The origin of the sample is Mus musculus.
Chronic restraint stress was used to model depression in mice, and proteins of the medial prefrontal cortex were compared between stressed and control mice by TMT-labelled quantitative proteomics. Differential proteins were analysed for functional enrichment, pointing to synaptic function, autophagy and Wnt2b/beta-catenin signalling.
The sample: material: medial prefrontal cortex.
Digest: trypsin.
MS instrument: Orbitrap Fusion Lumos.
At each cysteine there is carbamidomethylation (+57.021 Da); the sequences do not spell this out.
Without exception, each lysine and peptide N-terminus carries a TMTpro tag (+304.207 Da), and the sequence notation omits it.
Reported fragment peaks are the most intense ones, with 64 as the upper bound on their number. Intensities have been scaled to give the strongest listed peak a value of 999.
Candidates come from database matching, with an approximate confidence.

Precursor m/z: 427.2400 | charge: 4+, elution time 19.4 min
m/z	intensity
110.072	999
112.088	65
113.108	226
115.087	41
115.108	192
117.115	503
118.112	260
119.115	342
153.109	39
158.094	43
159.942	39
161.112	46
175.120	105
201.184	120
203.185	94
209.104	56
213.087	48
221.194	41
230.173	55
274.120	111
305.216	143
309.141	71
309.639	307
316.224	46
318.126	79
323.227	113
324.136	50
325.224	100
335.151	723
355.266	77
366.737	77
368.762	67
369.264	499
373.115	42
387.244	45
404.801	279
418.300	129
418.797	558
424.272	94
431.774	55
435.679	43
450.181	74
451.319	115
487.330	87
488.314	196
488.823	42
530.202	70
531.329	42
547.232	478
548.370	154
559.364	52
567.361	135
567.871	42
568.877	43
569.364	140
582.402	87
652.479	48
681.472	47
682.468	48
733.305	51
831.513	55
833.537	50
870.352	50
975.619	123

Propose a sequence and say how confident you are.
KVHADPDCR
ID confidence: 0.99

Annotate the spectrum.
imm(H) at 110.072 | imm(R-NH3) at 112.088 | y1-NH3 at 158.094 | y1 at 175.120 | int(HA) at 209.104 | int(DP) at 213.087 | y4^2 at 274.120 | cleaved tag at 305.216 | y2-NH3 at 318.126 | b3^3 at 325.224 | y2 at 335.151 | b1^2 at 369.264 | b5^3 at 387.244 | b2^2 at 418.797 | y7^2 at 435.679 | y3 at 450.181 | b3^2 at 487.330 | y4-NH3 at 530.202 | y4 at 547.232 | y6 at 733.305 | y7 at 870.352

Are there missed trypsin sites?
Missed cleavage count: 1; located after K1.

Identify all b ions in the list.
b1, b2, b3 and b5.